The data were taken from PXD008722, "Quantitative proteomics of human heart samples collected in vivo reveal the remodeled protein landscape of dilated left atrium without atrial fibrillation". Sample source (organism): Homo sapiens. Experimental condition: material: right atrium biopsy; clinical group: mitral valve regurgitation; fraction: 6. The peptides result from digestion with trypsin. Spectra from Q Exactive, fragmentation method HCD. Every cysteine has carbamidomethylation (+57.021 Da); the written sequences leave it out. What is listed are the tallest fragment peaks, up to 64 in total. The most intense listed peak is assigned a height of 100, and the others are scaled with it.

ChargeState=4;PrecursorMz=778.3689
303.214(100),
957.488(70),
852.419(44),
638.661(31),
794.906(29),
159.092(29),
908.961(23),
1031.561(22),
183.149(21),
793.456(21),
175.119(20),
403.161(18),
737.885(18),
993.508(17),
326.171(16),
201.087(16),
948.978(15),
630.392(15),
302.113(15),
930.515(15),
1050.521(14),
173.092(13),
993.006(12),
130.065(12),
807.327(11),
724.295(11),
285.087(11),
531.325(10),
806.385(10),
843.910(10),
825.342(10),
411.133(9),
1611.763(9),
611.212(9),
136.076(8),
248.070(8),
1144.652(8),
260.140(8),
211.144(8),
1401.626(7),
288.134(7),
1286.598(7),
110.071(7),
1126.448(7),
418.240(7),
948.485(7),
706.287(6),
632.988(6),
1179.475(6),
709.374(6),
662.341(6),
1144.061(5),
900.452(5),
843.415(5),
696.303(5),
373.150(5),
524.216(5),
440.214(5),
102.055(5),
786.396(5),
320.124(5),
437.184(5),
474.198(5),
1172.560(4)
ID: AESCYLTWDAPLDNGGSEITHYVIDKR
Reliability: confident
Mods: only the fixed ones
Elemental formula: C136H204N36O46S
Monoisotopic mass: 3109.4451 Da
Error: +0.4 ppm
Source protein: Titin (TTN, Q8WZ42)
Species: Homo sapiens
Observed mass: 3109.446 Da
Order not fixed by the main ion series: A1-E2, S3-Y5, G16-E18
Interpreted peaks: y1 = 175.12, y2 = 303.21, y3 = 418.24, y4 = 531.33, y5 = 630.39, y6 = 793.46, y7 = 930.52, y8 = 1031.56, y9 = 1144.65, y12++ = 709.37, y13++ = 737.89, y14++ = 794.91, y15++ = 852.42, y16++ = 908.96, y17++ = 957.49, y17+++ = 638.66, y18++ = 993.01, y18+++ = 662.34, y19++ = 1050.52, b2 = 201.09, b5 = 611.21, b6 = 724.30, b7 = 825.34, b9 = 1126.45, y14-NH3++ = 786.40, y15-H2O++ = 843.42, y15-NH3++ = 843.91, y16-NH3++ = 900.45, y17-H2O++ = 948.49, y17-NH3++ = 948.98, b6-H2O = 706.29, b7-H2O = 807.33, b10-H2O = 1179.48, a2 = 173.09, a6 = 696.30, internal-PL-CO = 183.15, internal-PL = 211.14, internal-SC = 248.07, internal-TW-CO = 260.14, internal-TW = 288.13, internal-WD = 302.11, internal-PLD = 326.17, internal-WDA = 373.15, internal-TWD = 403.16, internal-SCY = 411.13, internal-CYL = 437.18, internal-PLDN = 440.21, internal-TWDA = 474.20, internal-SCYL = 524.22, imm E = 102.06, imm H = 110.07, imm Y = 136.08, imm W = 159.09, y18++ M+1 = 993.51